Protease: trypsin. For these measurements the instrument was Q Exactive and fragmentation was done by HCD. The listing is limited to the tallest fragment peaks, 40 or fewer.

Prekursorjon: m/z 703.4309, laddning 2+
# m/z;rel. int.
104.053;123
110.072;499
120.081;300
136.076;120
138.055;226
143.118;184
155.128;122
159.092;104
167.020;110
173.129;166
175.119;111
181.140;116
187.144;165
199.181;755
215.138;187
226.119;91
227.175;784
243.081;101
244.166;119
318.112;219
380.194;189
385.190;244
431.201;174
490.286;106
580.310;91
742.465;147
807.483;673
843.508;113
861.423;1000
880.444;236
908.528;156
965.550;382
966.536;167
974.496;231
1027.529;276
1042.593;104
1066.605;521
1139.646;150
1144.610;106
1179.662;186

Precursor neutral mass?
In daltons, 1404.847, from (m/z − 1.00728) × 2.

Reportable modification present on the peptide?
Yes. Reportable: a heavy SILAC label on K13.

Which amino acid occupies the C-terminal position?
Lysine, i.e. K.

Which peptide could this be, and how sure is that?
1. LLITGTPLQNSLK[+8.0142] | firm

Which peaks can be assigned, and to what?
y1 +K[+8.0142]	155.128
y7	807.483
y8 +T	908.528
y9 +G	965.550
y10 +T	1066.605
b2 +LL	227.175
a2	199.181